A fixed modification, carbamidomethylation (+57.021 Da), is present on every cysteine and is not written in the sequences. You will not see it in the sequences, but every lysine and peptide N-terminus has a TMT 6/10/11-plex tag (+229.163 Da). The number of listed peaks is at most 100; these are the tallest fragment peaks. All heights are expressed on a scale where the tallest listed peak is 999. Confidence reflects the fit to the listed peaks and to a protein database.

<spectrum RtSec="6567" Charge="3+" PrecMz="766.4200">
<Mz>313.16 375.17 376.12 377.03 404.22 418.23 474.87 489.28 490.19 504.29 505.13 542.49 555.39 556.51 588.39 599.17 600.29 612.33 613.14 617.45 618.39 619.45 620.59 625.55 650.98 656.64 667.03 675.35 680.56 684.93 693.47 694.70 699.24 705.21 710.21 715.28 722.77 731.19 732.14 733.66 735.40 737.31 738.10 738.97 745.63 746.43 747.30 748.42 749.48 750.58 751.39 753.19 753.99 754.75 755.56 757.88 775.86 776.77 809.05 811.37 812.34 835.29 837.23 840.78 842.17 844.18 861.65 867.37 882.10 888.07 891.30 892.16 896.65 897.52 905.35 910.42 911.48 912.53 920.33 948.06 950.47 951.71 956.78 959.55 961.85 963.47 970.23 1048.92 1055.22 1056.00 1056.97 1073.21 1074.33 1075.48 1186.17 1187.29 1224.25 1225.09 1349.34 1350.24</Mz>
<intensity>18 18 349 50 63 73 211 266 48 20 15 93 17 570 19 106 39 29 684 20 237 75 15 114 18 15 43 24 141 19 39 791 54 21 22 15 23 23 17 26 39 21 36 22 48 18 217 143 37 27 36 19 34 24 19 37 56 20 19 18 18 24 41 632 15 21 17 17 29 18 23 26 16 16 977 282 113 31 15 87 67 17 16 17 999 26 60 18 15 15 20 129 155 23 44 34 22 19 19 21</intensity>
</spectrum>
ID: EEHPLLYLYYEELK (99%)
PTMs: only the fixed ones | Formula: C104[13C]8H167N19[15N]2O30 | Precursor mass error: -0.7 ppm | Intensity explained: 72% | Bonds covered: 9 of 13 | Protein: Sulfotransferase 1B1 (Sult1b1, Q9QWG7) | Taxon: Mus musculus | Measured neutral mass: 2296.238 Da
Peak assignments: y1 376.12, y1 13C 377.03, b5++ 418.23, b6++ 474.87, y2 489.28, y2 13C 490.19, b7++ 556.51, b8++ 613.14, y3 618.39, y3 13C 619.45, y8++ 675.35, b9++ 694.70, y4 747.30, b10++ 775.86, b5 835.29, b11++ 840.78, y12++ or b12++ 905.35, y5 910.42, y5 13C 911.48, b13++ 961.85, y6 1073.21

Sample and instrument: Source organism: Mus musculus. Gnotobiotic mice were colonized with a bacterial consortium, a fungal consortium, both, or kept germ-free to study how gut fungi change the host proteome. Jejunal tissue was analysed with TMT 6-plex labelling, with several samples mixed in each run. Experimental condition: material: jejunal tissue. The digestion used trypsin. Mass spectrometer Orbitrap Fusion Lumos, fragmentation CID. Fragment tolerance: 0.5 m/z.